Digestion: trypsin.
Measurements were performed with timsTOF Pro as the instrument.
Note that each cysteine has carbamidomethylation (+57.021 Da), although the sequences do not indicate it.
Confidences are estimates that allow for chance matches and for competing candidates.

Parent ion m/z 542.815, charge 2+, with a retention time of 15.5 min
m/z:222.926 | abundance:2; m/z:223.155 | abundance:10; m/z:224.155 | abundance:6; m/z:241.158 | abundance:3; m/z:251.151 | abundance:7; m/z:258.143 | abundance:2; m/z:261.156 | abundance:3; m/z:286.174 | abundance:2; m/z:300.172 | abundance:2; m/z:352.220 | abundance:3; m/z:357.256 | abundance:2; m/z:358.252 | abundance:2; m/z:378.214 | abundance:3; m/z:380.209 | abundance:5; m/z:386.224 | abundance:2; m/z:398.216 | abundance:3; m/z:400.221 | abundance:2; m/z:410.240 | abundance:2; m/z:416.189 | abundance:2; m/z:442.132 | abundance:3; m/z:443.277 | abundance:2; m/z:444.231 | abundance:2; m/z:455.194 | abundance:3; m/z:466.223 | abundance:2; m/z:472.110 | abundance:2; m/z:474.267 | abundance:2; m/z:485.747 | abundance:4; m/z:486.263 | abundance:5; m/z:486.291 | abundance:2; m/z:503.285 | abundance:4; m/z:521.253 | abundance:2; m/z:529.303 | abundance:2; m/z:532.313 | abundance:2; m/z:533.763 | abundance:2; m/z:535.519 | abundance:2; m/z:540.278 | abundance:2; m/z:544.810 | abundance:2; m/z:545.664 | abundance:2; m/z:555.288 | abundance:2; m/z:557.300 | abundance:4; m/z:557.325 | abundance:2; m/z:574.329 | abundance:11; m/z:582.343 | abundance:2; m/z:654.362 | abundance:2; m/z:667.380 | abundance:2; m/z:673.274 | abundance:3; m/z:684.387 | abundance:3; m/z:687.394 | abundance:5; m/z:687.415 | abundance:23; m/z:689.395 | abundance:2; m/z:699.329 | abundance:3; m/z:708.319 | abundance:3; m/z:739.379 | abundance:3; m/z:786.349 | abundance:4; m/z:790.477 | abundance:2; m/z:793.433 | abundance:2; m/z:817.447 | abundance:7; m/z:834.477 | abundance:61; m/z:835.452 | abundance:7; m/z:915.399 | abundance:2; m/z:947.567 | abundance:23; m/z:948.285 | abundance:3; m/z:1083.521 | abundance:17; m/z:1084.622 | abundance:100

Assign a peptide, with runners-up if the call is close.
HIFLATLNR (confidence 0.99)

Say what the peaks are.
1084.622: parent, 834.477: y7, 687.415: y6, 947.567: y8, 574.329: y5, 223.155: a2, 251.151: b2, 817.447: y7-NH3, 486.263: y4-NH3, 380.209: b3-H2O, 503.285: y4, 557.300: y5-NH3, 398.216: b3, 582.343: b5, 400.221: int(ATLN), 286.174: int(LAT)

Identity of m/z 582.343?
Ion b5 is the peak at m/z 582.343: the first 5 residues (HIFLA), charge 1+.

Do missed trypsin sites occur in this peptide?
Count: 0.

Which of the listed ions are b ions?
b2, b3 and b5.